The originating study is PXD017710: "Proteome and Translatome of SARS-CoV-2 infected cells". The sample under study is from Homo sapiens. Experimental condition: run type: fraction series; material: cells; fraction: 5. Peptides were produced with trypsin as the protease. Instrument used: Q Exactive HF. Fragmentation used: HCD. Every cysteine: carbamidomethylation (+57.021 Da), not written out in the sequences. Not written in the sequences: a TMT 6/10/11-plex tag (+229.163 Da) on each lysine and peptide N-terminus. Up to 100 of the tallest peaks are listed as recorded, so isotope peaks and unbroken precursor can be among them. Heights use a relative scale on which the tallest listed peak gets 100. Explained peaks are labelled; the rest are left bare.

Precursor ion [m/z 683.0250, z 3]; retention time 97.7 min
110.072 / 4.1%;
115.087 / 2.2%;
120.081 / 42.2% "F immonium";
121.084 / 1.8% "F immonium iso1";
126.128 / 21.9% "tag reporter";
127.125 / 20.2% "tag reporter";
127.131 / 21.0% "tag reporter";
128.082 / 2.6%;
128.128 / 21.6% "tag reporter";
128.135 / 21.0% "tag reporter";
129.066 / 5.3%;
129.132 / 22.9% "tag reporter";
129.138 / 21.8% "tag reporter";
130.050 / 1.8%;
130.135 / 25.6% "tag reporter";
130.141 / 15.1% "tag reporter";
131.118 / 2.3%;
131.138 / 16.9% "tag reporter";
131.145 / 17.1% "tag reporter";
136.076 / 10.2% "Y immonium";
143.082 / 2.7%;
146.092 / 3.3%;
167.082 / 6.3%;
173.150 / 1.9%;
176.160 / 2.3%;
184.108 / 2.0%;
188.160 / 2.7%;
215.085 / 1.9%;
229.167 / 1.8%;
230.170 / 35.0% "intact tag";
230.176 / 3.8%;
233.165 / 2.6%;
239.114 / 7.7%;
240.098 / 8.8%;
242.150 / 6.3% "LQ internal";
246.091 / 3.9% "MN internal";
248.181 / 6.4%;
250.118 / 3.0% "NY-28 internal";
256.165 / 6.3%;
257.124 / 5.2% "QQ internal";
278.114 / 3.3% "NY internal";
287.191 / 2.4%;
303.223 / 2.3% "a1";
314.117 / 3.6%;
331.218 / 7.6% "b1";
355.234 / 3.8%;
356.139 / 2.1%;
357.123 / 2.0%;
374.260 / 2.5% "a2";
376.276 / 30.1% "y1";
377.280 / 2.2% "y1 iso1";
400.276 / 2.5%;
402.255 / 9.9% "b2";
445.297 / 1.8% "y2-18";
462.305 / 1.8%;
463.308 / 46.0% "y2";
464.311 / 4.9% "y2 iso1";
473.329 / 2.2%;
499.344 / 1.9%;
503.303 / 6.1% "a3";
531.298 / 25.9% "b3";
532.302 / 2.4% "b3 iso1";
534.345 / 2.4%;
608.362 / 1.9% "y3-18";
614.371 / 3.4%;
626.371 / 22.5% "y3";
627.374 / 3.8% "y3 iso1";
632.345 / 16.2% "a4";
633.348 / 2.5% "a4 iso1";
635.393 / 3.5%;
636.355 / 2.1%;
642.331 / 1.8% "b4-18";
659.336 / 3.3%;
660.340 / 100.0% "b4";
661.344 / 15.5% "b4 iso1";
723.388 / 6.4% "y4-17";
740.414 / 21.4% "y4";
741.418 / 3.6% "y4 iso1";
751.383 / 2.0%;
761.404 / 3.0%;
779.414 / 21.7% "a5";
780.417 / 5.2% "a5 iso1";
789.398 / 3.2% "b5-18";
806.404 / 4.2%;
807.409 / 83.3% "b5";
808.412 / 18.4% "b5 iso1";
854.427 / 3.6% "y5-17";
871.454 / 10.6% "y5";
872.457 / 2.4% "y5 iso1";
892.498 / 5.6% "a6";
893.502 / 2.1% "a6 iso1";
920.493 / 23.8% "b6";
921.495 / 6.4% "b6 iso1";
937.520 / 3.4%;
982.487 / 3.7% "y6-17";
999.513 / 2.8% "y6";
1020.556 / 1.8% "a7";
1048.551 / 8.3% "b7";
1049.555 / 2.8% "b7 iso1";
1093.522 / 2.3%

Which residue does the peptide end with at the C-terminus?
The residue is lysine (K).

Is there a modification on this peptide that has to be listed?
Modifications to report: none.

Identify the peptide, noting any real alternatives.
TAEEFLQQMNYSK [very strong]

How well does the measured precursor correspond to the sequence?
m/z (calc) = 683.0239; error = +1.7 ppm.

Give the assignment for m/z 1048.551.
The ion b7 accounts for m/z 1048.551: the first 7 residues (TAEEFLQ), charge 1+.

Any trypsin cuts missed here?
No site was missed.

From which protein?
Scinderin (SCIN, Q9Y6U3), residues 312 to 324.